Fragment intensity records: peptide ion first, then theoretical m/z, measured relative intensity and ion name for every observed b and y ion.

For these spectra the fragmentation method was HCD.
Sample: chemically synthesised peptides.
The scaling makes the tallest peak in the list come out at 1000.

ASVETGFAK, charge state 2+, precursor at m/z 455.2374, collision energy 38
147.113;490 (y1), 159.076;530 (b2), 218.150;1000 (y2), 258.145;30 (b3), 365.218;370 (y3), 387.187;80 (b4), 422.240;620 (y4), 523.287;990 (y5)
652.330;890 (y6), 751.398;200 (y7), 838.430;100 (y8)

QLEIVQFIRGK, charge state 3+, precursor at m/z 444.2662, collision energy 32
147.113;50 (y1), 204.134;50 (y2), 237.163;20 (y4++), 242.150;50 (b2), 310.698;100 (y5++), 360.235;160 (y3), 371.193;80 (b3), 374.727;130 (y6++)
424.261;320 (y7++), 473.319;360 (y4), 480.803;120 (y8++), 484.277;50 (b4), 545.324;140 (y9++), 583.345;20 (b5), 592.843;30 (b10++), 601.866;20 (y10++)
620.388;1000 (y5), 748.446;670 (y6), 847.515;240 (y7), 960.599;20 (y8)

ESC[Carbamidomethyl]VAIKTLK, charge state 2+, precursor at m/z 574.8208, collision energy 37
147.113;390 (y1), 217.082;70 (b2), 260.197;200 (y2), 337.234;20 (y6++), 361.245;550 (y3), 377.113;190 (b3), 386.768;30 (y7++), 466.784;120 (y8++)
476.181;30 (b4), 489.340;500 (y4), 510.300;70 (y9++), 547.218;60 (b5), 602.424;340 (y5), 673.461;1000 (y6), 772.529;380 (y7), 889.445;30 (b8)
932.560;120 (y8), 1019.592;30 (y9)

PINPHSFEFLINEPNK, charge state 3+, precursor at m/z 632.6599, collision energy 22
147.113;50 (y1), 211.144;250 (b2), 261.156;50 (y2), 280.153;100 (b5++), 323.669;125 (b6++), 325.187;125 (b3), 357.693;75 (y6++), 358.208;225 (y3)
397.203;125 (b7++), 414.235;100 (y7++), 461.725;700 (b8++), 487.251;100 (y4), 487.769;125 (y8++), 535.259;925 (b9++), 559.299;75 (b5), 591.801;1000 (b10++)
601.294;700 (y5), 648.343;275 (b11++), 705.364;150 (b12++), 714.378;850 (y6), 737.870;375 (y12++), 769.886;300 (b13++), 786.396;225 (y13++), 827.462;425 (y7)
843.418;700 (y14++), 899.960;200 (y15++), 922.442;150 (b8), 974.531;275 (y8), 1069.510;225 (b9), 1103.573;125 (y9), 1182.594;175 (b10), 1250.642;50 (y10)

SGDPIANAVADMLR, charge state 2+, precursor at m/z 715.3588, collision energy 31
145.061;40 (b2), 175.119;170 (y1), 260.088;120 (b3), 357.140;180 (b4), 419.243;220 (y3), 470.225;90 (b5), 534.270;60 (y4), 541.262;110 (b6)
585.819;300 (y11++), 605.308;290 (y5), 655.305;30 (b7), 704.376;290 (y6), 726.342;50 (b8), 775.413;280 (y7), 889.456;610 (y8), 960.493;1000 (y9)
1073.577;150 (y10)

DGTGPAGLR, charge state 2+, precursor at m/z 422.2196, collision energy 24
173.056;90 (b2), 175.119;50 (y1), 257.161;440 (y5++), 274.103;150 (b3), 285.672;170 (y6++), 288.203;30 (y2), 331.125;40 (b4), 336.195;120 (y7++)
345.224;200 (y3), 416.262;120 (y4), 513.314;930 (y5), 570.336;1000 (y6), 671.383;110 (y7)

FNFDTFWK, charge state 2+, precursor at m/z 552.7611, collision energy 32
147.113;250 (y1), 262.119;740 (b2), 333.192;770 (y2), 409.187;30 (b3), 422.205;10 (y6++), 480.261;250 (y3), 581.308;500 (y4), 625.262;40 (b5)
696.335;470 (y5), 843.404;1000 (y6), 957.446;490 (y7)

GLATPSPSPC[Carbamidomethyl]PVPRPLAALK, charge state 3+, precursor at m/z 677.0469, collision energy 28
147.113;40 (y1), 171.113;130 (b2), 242.150;180 (b3), 260.197;20 (y2), 343.198;180 (b4), 659.887;180 (y12++), 703.403;50 (y13++), 751.929;470 (y14++)
795.445;190 (y15++), 843.972;1000 (y16++), 865.562;30 (y8), 894.495;60 (y17++), 930.014;40 (y18++), 1061.683;40 (y10), 1318.766;40 (y12)

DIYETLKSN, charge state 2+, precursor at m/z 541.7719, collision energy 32
133.061;135 (y1), 220.093;192 (y2), 229.118;673 (b2), 348.188;769 (y3), 392.182;154 (b3), 427.716;77 (y7++), 461.272;404 (y4), 521.224;38 (b4)
562.320;1000 (y5), 691.362;654 (y6), 854.425;692 (y7)

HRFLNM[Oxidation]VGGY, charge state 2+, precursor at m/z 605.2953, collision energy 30
182.081;230 (y1), 239.103;130 (y2), 294.167;100 (b2), 296.124;100 (y3), 334.685;140 (b5++), 395.193;50 (y4), 408.203;1000 (b6++), 441.236;30 (b3)
457.737;210 (b7++), 486.248;270 (b8++), 514.758;150 (b9++), 542.228;10 (y5), 554.320;100 (b4), 656.271;20 (y6), 668.363;130 (b5), 815.398;120 (b6)
914.466;60 (b7), 971.488;40 (b8), 1028.509;40 (b9), 1072.524;30 (y9)

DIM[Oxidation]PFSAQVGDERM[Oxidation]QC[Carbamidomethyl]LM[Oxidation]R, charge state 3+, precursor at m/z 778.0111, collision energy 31
175.119;93 (y1), 229.118;519 (b2), 376.154;463 (b3), 513.736;19 (y7++), 578.257;185 (y8++), 664.281;93 (y10++), 713.815;74 (y11++), 723.328;19 (y5)
813.363;111 (y13++), 856.879;241 (y14++), 930.414;111 (y15++), 949.398;19 (b16++), 978.940;1000 (y16++), 1052.458;56 (y17++), 1155.507;19 (y8)

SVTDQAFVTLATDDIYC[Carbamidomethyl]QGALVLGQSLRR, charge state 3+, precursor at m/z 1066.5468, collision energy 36
175.119;557 (y1), 187.108;629 (b2), 288.155;165 (b3), 331.220;41 (y2), 444.304;31 (y3), 521.330;31 (y9++), 531.241;82 (b5), 531.336;41 (y4)
585.359;62 (y11++), 602.278;175 (b6), 649.389;31 (y12++), 716.416;82 (y6), 729.404;103 (y13++), 749.346;52 (b7), 810.936;113 (y14++), 829.500;72 (y7)
867.478;1000 (y15++), 924.991;608 (y16++), 928.569;52 (y8), 982.505;93 (y17++), 1033.028;113 (y18++), 1041.653;31 (y9), 1068.547;340 (y19++), 1125.089;165 (y20++)
1169.711;52 (y11), 1175.613;433 (y21++), 1225.147;217 (y22++), 1298.681;217 (y23++), 1334.200;103 (y24++), 1457.801;52 (y13)

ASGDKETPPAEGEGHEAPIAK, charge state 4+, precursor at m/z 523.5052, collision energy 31
147.113;140 (y1), 159.076;150 (b2), 218.150;190 (y2), 331.125;20 (b4), 331.234;20 (y3), 345.159;20 (b7++), 383.216;30 (y7++), 393.685;50 (b8++)
411.727;70 (y8++), 428.287;160 (y4), 435.886;90 (y13+++), 442.211;20 (b9++), 459.220;30 (b5), 468.237;440 (y14+++), 476.248;10 (y9++), 499.324;100 (y5)
504.759;130 (y10++), 569.280;190 (y11++), 587.632;20 (y17+++), 588.262;80 (b6), 604.799;340 (y12++), 628.366;100 (y6), 644.981;60 (y19+++), 653.325;1000 (y13++)
673.992;140 (y20+++), 689.310;570 (b7), 701.852;450 (y14++), 752.376;50 (y15++), 765.425;40 (y7), 786.363;20 (b8), 796.845;20 (b16++), 816.897;10 (y16++)
822.447;80 (y8), 832.363;10 (b17++), 951.489;20 (y9), 1008.511;80 (y10), 1137.553;40 (y11), 1208.591;30 (y12), 1305.643;20 (y13)